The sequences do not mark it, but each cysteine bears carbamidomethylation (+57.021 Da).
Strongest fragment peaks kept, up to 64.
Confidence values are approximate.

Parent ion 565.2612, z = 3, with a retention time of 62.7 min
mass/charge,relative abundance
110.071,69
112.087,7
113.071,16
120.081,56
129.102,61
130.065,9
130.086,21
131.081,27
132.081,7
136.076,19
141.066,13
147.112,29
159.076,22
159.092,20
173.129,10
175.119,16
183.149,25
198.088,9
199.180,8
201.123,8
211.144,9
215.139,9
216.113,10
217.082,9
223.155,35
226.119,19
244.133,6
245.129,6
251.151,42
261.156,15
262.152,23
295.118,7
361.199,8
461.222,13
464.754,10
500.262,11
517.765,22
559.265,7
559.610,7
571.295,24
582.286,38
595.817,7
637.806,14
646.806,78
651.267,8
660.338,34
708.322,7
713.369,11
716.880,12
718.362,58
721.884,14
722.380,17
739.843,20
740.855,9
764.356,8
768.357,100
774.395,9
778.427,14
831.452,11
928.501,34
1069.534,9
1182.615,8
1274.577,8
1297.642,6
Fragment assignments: y1 +R = 175.119, y2 +S = 262.152, y5 +MWE = 708.322, y7 2+ +GR = 461.222, y8 2+ +L = 517.765, y9 2+ +E = 582.286, y10 2+ +E = 646.806, y11 2+ +W = 739.843, y12 2+ +G = 768.357, b2 +GT = 159.076, b10 2+ = 559.265, y10-H2O 2+ = 637.806, b2-H2O = 141.066, b3-H2O = 198.088, a2 = 131.081, R-NH3 immonium = 112.087, W immonium = 159.092
Proposed peptide: GTGWEELGRMWESR (very high, 99%)
Mods: none
Elemental formula: C73H108N22O23S
Calculated mass: 1692.7678 Da
Precursor mass error: -3.6 ppm
Bond coverage: 10 of 13
Measured neutral mass: 1692.762 Da

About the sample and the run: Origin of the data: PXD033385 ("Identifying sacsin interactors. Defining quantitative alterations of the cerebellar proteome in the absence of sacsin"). The study covers Homo sapiens and Mus musculus. Recorded for this sample: strain: C57BL/6; material: cerebellum; genotype: Sacs knockout; extract: whole tissue lysate (8 M urea); method: Orbitrap Exploris 480. Proteolysis: trypsin. Fragmentation | HCD.